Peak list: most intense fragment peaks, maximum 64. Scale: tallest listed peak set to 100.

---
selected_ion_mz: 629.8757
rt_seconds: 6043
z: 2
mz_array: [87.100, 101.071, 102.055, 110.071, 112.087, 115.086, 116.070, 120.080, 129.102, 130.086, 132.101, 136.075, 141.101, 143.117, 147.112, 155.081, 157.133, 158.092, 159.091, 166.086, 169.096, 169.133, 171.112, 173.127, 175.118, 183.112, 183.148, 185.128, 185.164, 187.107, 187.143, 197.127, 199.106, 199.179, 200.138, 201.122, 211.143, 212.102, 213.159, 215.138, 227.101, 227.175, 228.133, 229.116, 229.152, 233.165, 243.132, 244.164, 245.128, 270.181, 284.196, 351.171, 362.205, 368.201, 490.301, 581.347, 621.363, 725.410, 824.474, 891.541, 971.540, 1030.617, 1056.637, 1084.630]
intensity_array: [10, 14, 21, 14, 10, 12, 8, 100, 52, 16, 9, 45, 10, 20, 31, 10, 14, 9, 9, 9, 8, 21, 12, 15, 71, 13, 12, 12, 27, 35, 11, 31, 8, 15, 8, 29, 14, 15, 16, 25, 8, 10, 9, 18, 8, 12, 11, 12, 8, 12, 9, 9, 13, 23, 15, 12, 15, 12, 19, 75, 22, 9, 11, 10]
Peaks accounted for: 112.087 Imm-R-NH3 | 120.080 Imm-F | 158.092 y1-NH3 | 175.118 y1 | 212.102 b2 | 351.171 b3-NH3 | 368.201 b3 | 581.347 y9++ | 621.363 parent-NH3++ | 725.410 b6 | 824.474 b7 | 891.541 y7 | 971.540 b8 | 1030.617 y8-NH3 | 1056.637 a9 | 1084.630 b9
Proposed sequence: [+26.0157]-ANRPFLVFIR
Confidence: medium, 80%
Observed mass: 1257.737 Da

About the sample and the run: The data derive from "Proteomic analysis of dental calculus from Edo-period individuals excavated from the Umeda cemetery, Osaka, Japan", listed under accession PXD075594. This one is from Homo sapiens. Sample conditions: material: dental calculus (archaeological). Digestion protease: trypsin. Run on Q Exactive Plus, fragmented with HCD.